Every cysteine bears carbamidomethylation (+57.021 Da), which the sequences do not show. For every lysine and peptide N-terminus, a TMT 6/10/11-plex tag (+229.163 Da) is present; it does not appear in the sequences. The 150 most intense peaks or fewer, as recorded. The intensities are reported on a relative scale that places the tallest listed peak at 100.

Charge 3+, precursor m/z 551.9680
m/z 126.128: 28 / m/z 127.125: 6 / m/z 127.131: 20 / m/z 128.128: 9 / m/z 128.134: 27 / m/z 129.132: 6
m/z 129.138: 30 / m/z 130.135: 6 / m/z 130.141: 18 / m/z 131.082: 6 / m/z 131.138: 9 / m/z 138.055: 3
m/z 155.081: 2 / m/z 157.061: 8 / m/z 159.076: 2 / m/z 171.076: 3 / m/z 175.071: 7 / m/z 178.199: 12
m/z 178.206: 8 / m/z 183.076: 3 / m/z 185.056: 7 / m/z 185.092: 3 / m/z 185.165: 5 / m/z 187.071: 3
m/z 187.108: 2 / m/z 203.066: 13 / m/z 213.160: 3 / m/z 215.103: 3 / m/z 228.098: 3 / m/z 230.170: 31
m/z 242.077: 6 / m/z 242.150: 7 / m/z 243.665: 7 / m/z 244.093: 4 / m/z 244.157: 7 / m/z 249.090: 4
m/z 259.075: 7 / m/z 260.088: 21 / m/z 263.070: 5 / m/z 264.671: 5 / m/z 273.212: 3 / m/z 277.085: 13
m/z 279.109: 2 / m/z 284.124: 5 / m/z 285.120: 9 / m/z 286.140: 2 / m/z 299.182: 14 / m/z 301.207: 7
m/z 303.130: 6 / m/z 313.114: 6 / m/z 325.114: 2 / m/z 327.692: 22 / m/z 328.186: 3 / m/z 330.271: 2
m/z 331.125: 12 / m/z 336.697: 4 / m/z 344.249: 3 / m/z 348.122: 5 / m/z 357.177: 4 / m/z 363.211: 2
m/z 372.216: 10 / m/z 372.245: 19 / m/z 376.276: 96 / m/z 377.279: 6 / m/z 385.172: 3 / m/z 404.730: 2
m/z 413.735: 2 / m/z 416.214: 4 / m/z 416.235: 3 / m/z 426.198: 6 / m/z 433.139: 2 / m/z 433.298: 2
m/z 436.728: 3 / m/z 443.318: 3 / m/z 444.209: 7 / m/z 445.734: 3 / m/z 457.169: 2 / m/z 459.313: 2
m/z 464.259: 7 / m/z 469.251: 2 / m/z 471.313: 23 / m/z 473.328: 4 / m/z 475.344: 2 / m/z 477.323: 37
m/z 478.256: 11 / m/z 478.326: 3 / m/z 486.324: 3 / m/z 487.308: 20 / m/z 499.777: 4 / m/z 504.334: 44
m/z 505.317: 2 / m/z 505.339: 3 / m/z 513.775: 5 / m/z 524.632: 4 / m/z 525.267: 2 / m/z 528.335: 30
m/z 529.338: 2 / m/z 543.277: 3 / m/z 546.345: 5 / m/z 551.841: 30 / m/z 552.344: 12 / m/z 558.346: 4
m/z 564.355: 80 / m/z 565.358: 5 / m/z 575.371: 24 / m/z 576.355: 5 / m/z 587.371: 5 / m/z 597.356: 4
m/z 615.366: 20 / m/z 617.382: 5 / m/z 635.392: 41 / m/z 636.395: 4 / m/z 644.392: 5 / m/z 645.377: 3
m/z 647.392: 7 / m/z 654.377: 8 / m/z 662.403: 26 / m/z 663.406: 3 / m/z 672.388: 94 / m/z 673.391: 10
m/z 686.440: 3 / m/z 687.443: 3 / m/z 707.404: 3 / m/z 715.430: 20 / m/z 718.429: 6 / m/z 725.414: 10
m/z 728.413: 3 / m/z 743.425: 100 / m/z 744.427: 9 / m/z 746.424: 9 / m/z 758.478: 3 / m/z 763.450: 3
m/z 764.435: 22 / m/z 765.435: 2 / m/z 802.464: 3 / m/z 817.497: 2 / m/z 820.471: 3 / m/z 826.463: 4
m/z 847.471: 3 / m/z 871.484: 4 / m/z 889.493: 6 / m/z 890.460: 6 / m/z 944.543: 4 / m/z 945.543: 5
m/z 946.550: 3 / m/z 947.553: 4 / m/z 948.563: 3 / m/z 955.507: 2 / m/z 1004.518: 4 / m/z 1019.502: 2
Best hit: AAVGSGAM[Oxidation]EASTK, 0.99
Chemical formula: C63[13C]8H122N16[15N]2O24S
Share of listed intensity explained: 61%
Cleavages seen: 12 of 12
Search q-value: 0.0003
Species: Mus musculus
Observed mass: 1652.882 Da
Residues the ladder does not order: none
Fragment assignments: 126.13 = tag reporter, 127.13 = tag reporter, 127.13 = tag reporter, 128.13 = tag reporter, 128.13 = tag reporter, 129.13 = tag reporter, 129.14 = tag reporter, 130.14 = tag reporter, 130.14 = tag reporter, 131.08 = internal AS-CO, 131.14 = tag reporter, 159.08 = internal AS, 230.17 = whole tag, 249.09 = internal M[Oxidation]E-CO, 259.08 = internal M[Oxidation]E-H2O, 273.21 = a1, 277.09 = internal M[Oxidation]E, 301.21 = b1, 344.25 = a2, 348.12 = internal AM[Oxidation]E, 372.25 = b2, 376.28 = y1, 377.28 = y1 M+1, 443.32 = a3, 459.31 = y2-H2O, 471.31 = b3, 477.32 = y2, 478.33 = y2 M+1, 528.34 = b4, 529.34 = b4 M+1, 546.35 = y3-H2O, 564.36 = y3, 565.36 = y3 M+1, 587.37 = a5, 597.36 = b5-H2O, 615.37 = b5, 617.38 = y4-H2O, 635.39 = y4, 636.40 = y4 M+1, 644.39 = a6, 654.38 = b6-H2O, 672.39 = b6, 673.39 = b6 M+1, 715.43 = a7, 725.41 = b7-H2O, 743.43 = b7, 744.43 = b7 M+1, 746.42 = y5-H2O, 764.44 = y5, 765.44 = y5 M+1, 826.46 = b8-CH4SO, 847.47 = y6-CH4SO, 890.46 = b8, 955.51 = b9-CH4SO, 1019.50 = b9

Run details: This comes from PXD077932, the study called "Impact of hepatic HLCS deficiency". Organism(s): Mus musculus. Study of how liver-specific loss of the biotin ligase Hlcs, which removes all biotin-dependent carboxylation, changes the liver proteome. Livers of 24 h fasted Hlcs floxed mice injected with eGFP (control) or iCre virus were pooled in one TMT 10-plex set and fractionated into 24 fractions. Sample conditions: run type: fraction series; material: liver; genotype: Hlcs floxed; time: 24 h fasted; tmt mix: eGFP-injected control and iCre-injected Hlcs liver knockout; fraction: 14. enzyme=trypsin. Fragment spectra were generated by HCD and measured on Orbitrap Fusion Lumos.